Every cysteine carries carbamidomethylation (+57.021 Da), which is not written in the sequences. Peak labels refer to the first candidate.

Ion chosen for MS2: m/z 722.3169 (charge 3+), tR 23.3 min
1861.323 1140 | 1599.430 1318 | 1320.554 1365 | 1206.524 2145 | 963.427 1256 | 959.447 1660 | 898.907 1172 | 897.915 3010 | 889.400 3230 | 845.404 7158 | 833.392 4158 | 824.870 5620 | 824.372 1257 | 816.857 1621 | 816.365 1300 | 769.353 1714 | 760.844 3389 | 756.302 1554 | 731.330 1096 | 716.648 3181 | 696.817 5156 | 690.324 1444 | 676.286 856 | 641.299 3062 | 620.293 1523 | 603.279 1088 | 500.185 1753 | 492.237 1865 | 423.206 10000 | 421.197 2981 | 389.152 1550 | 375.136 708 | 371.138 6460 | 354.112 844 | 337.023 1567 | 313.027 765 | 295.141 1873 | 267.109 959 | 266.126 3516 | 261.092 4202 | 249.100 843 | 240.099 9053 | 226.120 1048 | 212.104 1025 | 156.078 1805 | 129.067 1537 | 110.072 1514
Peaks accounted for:
  156.078 y1
  421.197 y3
  492.237 y4
  620.293 y5
  845.404 y7
  423.206 y7^2
  959.447 y8
  641.299 y11^2
  769.353 y13^2
  833.392 y14^2
  897.915 y15^2
  963.427 y16^2
  240.099 b2
  371.138 b3
  500.185 b4
  756.302 b6
  1320.554 b11
  266.126 y2-H2O
  267.109 y2-NH3
  731.330 y6-NH3
  696.817 y12-NH3^2
  760.844 y13-NH3^2
  824.870 y14-NH3^2
  889.400 y15-NH3^2
  354.112 b3-NH3
  212.104 a2
  716.648 parent-NH3^3
  226.120 internal PQ
  261.092 internal ME
  389.152 internal QME
  110.072 immonium H
Top hit: (pyro)-QQMEQQQHGQNPQQAHQH [firm]
Formula: C87H129N33O31S
Monoisotopic mass: 2163.9253 Da
Precursor error: +1.6 ppm
Cleavages seen: 12 of 17
Residues the ladder does not order: Q1-Q2, H8-Q10, P12-Q13, H16-Q17

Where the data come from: Source species: Homo sapiens. Ions fragmented via HCD.